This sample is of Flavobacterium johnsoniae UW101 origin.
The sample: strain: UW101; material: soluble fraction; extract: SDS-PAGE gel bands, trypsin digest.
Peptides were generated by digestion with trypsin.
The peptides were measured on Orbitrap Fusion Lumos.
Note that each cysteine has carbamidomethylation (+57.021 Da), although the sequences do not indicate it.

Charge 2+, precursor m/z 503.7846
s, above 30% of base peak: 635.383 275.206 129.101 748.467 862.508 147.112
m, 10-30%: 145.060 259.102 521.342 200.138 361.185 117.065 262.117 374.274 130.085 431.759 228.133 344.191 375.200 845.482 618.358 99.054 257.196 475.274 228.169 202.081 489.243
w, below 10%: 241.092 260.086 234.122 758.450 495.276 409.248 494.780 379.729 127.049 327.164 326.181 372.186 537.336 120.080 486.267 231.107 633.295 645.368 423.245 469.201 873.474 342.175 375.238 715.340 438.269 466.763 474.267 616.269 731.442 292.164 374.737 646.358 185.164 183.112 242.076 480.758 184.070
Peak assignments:
117.065,a2
120.080,F immonium
127.049,b2-H2O
129.101,y1-H2O
130.085,y1-NH3
145.060,b2
147.112,y1
184.070,int. SN-H2O
200.138,int. NI-CO
202.081,int. SN
228.133,int. NI
228.169,int. VK
231.107,a3
234.122,int. NF-CO
241.092,b3-H2O
242.076,b3-NH3
257.196,y2-H2O
259.102,b3
262.117,int. NF
275.206,y2
342.175,int. NIN
344.191,a4
361.185,int. NFV
372.186,b4
374.274,y3
374.737,y6(2+)
375.200,int. INF
375.238,int. FVK
423.245,y7-NH3(2+)
431.759,y7(2+)
466.763,y8-NH3(2+)
469.201,b5-NH3
474.267,int. INFV
475.274,y8(2+)
489.243,int. NINF
494.780,precursor-H2O(2+)
495.276,precursor-NH3(2+)
521.342,y4
616.269,b6-NH3
618.358,y5-NH3
633.295,b6
635.383,y5
715.340,b7-NH3
731.442,y6-NH3
748.467,y6
845.482,y7-NH3
862.508,y7
First choice: GSNINFVKK
Chance of being right: 99%
Modified residues: none
Formula: C45H75N13O13
Explained intensity: 89%
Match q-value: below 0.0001
Protein match: Diaminopimelate epimerase (dapF, A5FP09)
Residues: 169-177
Precursor neutral mass: 1005.555 Da